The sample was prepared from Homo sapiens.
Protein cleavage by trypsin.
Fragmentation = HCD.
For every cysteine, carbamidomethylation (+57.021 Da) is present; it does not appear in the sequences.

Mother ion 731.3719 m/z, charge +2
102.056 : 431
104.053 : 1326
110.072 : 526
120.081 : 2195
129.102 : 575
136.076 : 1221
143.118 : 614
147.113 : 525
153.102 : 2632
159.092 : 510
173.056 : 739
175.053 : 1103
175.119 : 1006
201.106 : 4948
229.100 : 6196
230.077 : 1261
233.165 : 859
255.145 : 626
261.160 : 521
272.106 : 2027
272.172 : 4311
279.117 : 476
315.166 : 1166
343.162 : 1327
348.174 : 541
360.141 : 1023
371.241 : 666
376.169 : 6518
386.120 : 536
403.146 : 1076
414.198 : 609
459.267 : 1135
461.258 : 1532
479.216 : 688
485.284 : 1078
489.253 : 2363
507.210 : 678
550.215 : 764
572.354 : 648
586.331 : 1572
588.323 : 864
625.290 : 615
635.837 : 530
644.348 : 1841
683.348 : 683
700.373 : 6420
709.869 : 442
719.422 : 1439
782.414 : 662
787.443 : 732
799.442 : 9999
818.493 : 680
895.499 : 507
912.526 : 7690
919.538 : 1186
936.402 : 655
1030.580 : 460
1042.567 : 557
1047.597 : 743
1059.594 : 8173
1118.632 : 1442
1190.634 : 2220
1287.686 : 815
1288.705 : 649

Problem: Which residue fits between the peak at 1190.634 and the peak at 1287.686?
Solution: Difference 97.052, in line with proline (P) (residue mass 97.053).

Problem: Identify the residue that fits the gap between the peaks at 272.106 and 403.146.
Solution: A residue mass of 131.040, that of methionine (M), matches the observed gap of 131.040.

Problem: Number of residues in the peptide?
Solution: 12 residues long.

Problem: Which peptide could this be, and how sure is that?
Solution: [Carbamyl]-MPMFIVNTNVPR
Match probability: 0.99
Runners-up: none

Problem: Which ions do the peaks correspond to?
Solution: y1 at 175.119, y2 at 272.172, y3 at 371.241, y4 at 485.284, y5 at 586.331, y6 at 700.373, y7 at 799.442, y8 at 912.526, y9 at 1059.594, y10 at 1190.634, y11 at 1287.686, y11++ at 644.348, b1 at 175.053, b2 at 272.106, b3 at 403.146, b4 at 550.215, y2-NH3 at 255.145, y6-NH3 at 683.348, y7-NH3 at 782.414, y8-NH3 at 895.499, y9-NH3 at 1042.567, y11-NH3++ at 635.837, PM-CO internal at 201.106, PM internal at 229.100, FI-CO internal at 233.165, FI internal at 261.160, MF internal at 279.117, VNT internal at 315.166, PMF internal at 376.169, PMFI internal at 489.253, PMFIV internal at 588.323, M immonium at 104.053, F immonium at 120.081